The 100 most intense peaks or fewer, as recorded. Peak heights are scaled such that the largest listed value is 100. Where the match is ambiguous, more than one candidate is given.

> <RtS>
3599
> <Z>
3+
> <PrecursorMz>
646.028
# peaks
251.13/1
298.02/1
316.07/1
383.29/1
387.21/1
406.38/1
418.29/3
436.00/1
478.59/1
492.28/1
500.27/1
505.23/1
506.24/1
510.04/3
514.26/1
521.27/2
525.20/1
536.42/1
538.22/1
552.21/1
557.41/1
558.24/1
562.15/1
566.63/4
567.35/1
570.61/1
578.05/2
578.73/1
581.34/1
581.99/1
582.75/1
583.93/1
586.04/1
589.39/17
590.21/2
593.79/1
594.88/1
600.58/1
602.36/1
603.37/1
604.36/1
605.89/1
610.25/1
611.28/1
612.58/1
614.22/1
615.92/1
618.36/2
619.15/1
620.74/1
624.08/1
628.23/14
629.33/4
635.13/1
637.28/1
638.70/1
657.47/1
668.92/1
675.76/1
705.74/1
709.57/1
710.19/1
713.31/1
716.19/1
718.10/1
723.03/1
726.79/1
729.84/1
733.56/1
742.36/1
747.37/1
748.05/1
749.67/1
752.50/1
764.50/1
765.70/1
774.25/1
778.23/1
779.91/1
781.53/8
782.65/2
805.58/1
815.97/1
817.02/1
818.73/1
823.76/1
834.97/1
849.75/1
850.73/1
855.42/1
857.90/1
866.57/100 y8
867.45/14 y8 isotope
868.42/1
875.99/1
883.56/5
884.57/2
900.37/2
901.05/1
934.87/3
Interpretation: ETIGDLTILNAQLRHGGK, low, 60%
Observed mass: 1935.062 Da

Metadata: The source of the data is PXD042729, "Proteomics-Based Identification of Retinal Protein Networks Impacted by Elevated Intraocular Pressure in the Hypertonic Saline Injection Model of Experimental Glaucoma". This one is from Rattus norvegicus. Recorded for this sample: strain: Brown Norway; material: retina; health: ocular hypertension; treatment: hypertonic saline episcleral vein injection; time: 3 weeks after ocular hypertension. Enzyme: trypsin. The measurements were made on LTQ Orbitrap Velos. Fragments were measured at unit resolution, so match them within 0.5 m/z.